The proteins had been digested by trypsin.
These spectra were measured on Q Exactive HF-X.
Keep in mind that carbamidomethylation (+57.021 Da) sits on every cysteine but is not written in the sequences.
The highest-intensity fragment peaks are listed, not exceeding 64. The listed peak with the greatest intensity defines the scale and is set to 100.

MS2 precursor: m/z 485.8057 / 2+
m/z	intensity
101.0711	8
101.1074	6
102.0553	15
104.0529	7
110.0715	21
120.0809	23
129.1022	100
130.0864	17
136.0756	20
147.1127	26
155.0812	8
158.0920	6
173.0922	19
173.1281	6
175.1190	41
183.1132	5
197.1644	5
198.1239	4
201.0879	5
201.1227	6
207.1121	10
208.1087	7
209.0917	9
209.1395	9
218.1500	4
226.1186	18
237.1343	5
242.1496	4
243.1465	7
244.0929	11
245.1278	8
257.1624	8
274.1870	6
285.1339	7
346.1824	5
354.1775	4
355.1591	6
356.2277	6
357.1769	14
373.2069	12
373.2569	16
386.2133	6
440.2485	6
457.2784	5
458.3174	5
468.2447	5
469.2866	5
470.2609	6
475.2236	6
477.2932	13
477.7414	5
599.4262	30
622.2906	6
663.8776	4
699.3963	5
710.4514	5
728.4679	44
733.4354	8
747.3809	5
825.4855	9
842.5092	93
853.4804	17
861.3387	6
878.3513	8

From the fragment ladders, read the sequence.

The neutral mass is 969.597 Da for the 2+ precursor at m/z 485.8057.

The y ions, taken from the C-terminus, build up from water plus a proton (19.018):
y1 175.1190: +156.1012 = R
y2 274.1870: +99.0680 = V
y3 373.2569: +99.0699 = V
y5 599.4262: +226.1693 = maybe L/I + L/I
y6 728.4679: +129.0417 = E
y7 842.5092: +114.0413 = N
Difference between MH+ and the last y ion: 128.09 = K

From these steps alone: KNE[gap 226.1693]VVR.

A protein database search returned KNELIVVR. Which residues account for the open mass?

LI accounts for the 226.1693 gap (calc. 226.168).
The peptide's calculated mass is 969.597 Da.

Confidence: 0.99
Explained peaks:
y1 +R	175.12
y2 +V	274.19
y3 +V	373.26
y5 +LI	599.43
y6 +E	728.47
y7 +N	842.51
b2 +KN	243.15
y1-NH3	158.09
y2-NH3	257.16
y3-NH3	356.23
y6-H2O	710.45
y7-NH3	825.49
b2-NH3	226.12
b3-H2O	354.18
b3-NH3	355.16
b4-NH3	468.24
a1	101.11
parent-NH3^2	477.29
int. NEL	357.18
int. NELI	470.26
E immonium	102.06